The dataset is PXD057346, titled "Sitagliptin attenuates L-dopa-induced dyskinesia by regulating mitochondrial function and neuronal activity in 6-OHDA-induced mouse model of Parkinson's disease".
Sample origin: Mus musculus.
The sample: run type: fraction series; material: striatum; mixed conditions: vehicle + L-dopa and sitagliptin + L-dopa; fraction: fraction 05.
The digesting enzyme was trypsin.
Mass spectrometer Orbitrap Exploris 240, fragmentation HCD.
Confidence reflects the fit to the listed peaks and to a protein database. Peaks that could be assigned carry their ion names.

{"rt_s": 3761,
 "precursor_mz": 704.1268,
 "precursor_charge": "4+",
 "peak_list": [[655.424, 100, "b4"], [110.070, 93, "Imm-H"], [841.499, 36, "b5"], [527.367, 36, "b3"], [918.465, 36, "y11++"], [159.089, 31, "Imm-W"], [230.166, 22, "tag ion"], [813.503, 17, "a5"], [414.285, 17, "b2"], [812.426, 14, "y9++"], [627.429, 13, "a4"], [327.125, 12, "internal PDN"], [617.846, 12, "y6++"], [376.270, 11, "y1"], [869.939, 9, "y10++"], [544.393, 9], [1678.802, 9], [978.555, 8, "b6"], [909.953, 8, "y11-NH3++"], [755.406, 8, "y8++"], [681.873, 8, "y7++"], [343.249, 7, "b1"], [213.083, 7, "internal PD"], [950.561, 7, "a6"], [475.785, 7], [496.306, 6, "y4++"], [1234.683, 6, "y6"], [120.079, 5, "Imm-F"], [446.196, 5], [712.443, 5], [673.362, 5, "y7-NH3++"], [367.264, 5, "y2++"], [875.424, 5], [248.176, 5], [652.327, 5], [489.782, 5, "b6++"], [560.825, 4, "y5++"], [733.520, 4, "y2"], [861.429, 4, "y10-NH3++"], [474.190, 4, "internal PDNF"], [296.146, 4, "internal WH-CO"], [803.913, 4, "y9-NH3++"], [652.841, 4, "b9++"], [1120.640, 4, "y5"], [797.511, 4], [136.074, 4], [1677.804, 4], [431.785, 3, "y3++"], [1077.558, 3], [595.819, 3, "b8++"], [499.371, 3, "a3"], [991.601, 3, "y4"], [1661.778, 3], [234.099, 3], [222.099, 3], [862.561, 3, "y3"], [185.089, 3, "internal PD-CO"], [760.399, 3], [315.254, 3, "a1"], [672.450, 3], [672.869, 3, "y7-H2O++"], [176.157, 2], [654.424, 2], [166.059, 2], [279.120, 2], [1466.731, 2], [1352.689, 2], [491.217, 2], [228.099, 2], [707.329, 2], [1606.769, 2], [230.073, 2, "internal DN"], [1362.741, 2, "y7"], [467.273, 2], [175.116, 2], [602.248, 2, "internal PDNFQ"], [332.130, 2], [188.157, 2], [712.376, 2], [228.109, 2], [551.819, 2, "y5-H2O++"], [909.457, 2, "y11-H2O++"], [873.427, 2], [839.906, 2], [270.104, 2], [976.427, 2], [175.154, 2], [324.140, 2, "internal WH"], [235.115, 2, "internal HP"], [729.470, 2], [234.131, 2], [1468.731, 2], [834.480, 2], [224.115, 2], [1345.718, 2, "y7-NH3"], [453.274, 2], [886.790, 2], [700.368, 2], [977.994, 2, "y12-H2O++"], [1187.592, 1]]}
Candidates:
- [+229.1629]-LALQWHPDNFQNEEEK[+229.1629]K[+229.1629] (confidence 99%)
Elemental formula: C119[13C]12H200N29[15N]3O36 | Precursor error: -11.9 ppm | Cleavages seen: 16 of 16 | Observed mass: 2812.478 Da | Order not shown by the fragments: none